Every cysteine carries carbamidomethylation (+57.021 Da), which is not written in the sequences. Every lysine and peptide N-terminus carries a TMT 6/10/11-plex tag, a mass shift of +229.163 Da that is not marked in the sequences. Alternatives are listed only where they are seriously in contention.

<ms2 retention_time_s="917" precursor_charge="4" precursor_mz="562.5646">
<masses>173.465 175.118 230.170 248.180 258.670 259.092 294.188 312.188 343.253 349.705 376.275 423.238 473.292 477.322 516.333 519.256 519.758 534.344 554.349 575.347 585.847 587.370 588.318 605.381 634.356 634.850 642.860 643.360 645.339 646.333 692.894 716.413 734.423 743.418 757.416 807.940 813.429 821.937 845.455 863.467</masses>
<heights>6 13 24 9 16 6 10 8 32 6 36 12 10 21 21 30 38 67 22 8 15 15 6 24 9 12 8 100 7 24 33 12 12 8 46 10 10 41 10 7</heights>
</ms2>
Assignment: LPNSGDKDVEEAGTK (confidence 99%)
Mods: only the fixed ones; Elemental formula: C88[13C]12H166N21[15N]3O33; Monoisotopic mass: 2246.2363 Da; Intensity explained: 78%; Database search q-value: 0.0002; Source protein: Xanthine phosphoribosyltransferase-like protein (CTHT_0044900, G0S983); Taxon: Chaetomium thermophilum; Observed mass: 2246.229 Da; Stretches of unproven order: P2-N3, S4-D6
Peak identities: 230.170 [intact tag]; 258.670 [y3-H2O^2+]; 259.092 [int. EE]; 294.188 [y4-H2O^2+]; 343.253 [b1]; 376.275 [y1]; 473.292 [int. DK]; 477.322 [y2]; 516.333 [y3-H2O]; 534.344 [y3]; 554.349 [b3]; 585.847 [b7^2+]; 587.370 [y4-H2O]; 588.318 [int. DKD]; 605.381 [y4]; 634.356 [b8-H2O^2+]; 634.850 [b8-NH3^2+]; 643.360 [b8^2+]; 645.339 [int. GDKD]; 692.894 [b9^2+]; 716.413 [y5-H2O]; 734.423 [y5]; 757.416 [b10^2+]; 813.429 [b6]; 821.937 [b11^2+]; 845.455 [y6-H2O]; 863.467 [y6]

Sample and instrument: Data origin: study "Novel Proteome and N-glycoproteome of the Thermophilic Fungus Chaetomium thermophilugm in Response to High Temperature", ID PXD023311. Source species: Thermochaetoides thermophila. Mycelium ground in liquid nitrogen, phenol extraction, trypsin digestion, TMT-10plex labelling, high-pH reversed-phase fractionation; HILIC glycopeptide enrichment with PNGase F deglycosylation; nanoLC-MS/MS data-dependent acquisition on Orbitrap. Digestion was done with trypsin. Fragment spectra were generated by HCD and measured on Q Exactive Plus.